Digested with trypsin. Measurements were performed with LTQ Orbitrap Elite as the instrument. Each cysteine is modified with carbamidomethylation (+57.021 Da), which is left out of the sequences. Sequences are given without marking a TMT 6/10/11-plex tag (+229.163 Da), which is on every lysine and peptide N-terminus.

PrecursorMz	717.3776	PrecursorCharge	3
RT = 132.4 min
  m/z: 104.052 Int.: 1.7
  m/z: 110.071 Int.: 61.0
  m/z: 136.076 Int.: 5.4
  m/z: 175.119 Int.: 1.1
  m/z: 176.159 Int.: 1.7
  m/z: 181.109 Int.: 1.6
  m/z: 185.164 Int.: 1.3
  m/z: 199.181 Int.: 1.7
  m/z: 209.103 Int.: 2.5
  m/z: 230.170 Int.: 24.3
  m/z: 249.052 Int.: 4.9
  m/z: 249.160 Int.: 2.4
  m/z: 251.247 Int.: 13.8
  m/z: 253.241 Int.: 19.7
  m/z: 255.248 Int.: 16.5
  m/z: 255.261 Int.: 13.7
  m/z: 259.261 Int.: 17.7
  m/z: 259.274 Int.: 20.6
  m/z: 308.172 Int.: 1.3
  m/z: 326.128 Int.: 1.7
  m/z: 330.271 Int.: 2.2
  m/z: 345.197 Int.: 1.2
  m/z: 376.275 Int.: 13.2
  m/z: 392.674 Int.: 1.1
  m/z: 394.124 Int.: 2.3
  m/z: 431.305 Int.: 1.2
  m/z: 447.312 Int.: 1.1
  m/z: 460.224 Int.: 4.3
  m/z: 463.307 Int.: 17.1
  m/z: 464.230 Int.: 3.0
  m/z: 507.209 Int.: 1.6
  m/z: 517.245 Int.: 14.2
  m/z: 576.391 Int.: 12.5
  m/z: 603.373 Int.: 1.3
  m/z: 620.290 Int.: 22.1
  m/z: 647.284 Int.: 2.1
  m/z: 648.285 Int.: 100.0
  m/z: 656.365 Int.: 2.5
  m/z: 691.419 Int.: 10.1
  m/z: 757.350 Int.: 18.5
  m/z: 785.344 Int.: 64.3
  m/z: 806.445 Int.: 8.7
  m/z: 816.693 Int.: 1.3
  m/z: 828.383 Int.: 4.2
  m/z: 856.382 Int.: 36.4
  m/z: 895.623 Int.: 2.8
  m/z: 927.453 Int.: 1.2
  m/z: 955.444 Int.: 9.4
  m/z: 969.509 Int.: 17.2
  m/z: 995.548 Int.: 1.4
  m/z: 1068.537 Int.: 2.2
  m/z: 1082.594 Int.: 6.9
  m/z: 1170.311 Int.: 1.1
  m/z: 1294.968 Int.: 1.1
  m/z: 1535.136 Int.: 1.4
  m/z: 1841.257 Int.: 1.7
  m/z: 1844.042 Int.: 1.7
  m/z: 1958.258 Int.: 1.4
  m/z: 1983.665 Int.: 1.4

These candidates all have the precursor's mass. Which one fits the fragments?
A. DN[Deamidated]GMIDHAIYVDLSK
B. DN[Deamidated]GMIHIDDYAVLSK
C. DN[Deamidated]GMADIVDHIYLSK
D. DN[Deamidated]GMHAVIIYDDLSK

Choose D, DN[Deamidated]GMHAVIIYDDLSK. Number of matched b and y ions: 8 for A, 7 for B, 7 for C and 15 for D.

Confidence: confident
Fragment ions: 104.052 = M immonium; 110.071 = H immonium; 136.076 = Y immonium; 181.109 = internal-HA-CO; 209.103 = internal-HA; 230.170 = intact tag; 308.172 = internal-HAV; 326.128 = internal-GMH; 345.197 = b1; 376.275 = y1; 394.124 = internal-YDD; 460.224 = b2; 463.307 = y2; 507.209 = internal-IYDD; 517.245 = b3; 576.391 = y3; 620.290 = a4; 648.285 = b4; 691.419 = y4; 757.350 = a5; 785.344 = b5; 806.445 = y5; 828.383 = a6; 856.382 = b6; 927.453 = a7; 955.444 = b7; 969.509 = y6; 1068.537 = b8; 1082.594 = y7